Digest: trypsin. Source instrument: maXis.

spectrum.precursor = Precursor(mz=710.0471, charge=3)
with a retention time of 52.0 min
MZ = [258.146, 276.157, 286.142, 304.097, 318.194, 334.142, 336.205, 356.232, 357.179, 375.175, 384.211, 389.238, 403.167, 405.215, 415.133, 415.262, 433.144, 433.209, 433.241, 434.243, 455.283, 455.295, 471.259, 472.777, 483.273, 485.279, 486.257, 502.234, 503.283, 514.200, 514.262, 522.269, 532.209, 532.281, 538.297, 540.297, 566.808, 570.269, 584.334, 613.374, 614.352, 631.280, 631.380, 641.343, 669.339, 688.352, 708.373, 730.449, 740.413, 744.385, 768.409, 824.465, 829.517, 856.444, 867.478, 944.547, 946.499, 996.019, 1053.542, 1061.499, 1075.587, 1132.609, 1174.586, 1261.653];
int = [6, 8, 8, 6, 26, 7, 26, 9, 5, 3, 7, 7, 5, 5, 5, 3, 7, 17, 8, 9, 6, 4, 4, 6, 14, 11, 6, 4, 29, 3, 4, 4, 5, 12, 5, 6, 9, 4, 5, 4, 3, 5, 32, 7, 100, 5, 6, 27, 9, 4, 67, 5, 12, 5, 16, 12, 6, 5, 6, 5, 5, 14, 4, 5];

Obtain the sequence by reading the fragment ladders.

At charge 3+, a precursor m/z of 710.0471 gives a neutral mass of 2127.119 Da.

Start at 19.018 (water plus a proton) and follow the y series from the C-terminus:
y2 276.157: +257.139 = perhaps E + K, or R + T (order unknown)
y3 389.238: +113.081 = L/I
y4 503.283: +114.045 = N
y5 631.380: +128.097 = K
y6 730.449: +99.069 = V
y7 829.517: +99.068 = V
y8 944.547: +115.030 = D
y9 1075.587: +131.040 = M
y10 1132.609: +57.022 = G
y11 1261.653: +129.044 = E
Gap between the last y ion and the whole peptide (MH+): 866.47 = a gap that this step does not resolve

The b ladder begins at 1.007 (a proton) and is read from the N-terminus:
b(n) 336.205: +335.198 = a gap that this step does not resolve
b(n) 483.273: +147.068 = F
b(n) 540.297: +57.024 = G
b(n) 669.339: +129.042 = E
b(n) 768.409: +99.070 = V
b(n) 867.478: +99.069 = V
b(n) 1053.542: +186.064 = perhaps W, or A + D, or E + G (order unknown)

These singly charged ions give only part of the sequence: <gap 335.198>FGEVVEGMDVVKNL<gap 257.139>. Each L may be isoleucine.

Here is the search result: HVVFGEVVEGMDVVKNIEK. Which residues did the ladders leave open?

HVV weighs 335.196, for the gap of 335.198.
EK weighs 257.138, for the gap of 257.139.
Its calculated mass is 2127.103 Da, and the precursor gives 2127.119.

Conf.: very strong
Explained peaks: 258.146 = y2-H2O; 276.157 = y2; 286.142 = internal GEV; 304.097 = internal GMD; 318.194 = b3-H2O; 334.142 = internal FGE; 336.205 = b3; 356.232 = internal KNI; 357.179 = internal NIE; 389.238 = y3; 403.167 = internal GMDV; 415.262 = y7++; 433.144 = internal EGMD; 433.209 = internal VFGE; 434.243 = b8++; 472.777 = y8++; 483.273 = b4; 485.279 = y4-H2O; 486.257 = y4-NH3; 503.283 = y4; 538.297 = y9++; 540.297 = b5; 566.808 = y10++; 613.374 = y5-H2O; 614.352 = y5-NH3; 631.380 = y5; 641.343 = a6; 669.339 = b6; 730.449 = y6; 740.413 = a7; 768.409 = b7; 829.517 = y7; 867.478 = b8; 944.547 = y8; 946.499 = y17++; 1053.542 = b10; 1075.587 = y9; 1132.609 = y10; 1261.653 = y11